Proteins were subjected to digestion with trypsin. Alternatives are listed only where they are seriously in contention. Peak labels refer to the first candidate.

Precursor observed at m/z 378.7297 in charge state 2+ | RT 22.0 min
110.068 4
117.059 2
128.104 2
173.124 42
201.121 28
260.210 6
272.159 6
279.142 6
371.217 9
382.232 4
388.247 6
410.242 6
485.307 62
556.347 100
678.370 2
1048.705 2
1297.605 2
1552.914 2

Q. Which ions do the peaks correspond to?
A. 173.124 a2; 201.121 b2; 272.159 b3; 371.217 y3-NH3; 388.247 y3; 485.307 y4; 556.347 y5

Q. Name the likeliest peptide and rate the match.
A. VTAPGRR
Certainty: 0.90

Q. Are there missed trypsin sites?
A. Cleavage was missed after R6, for a total of 1.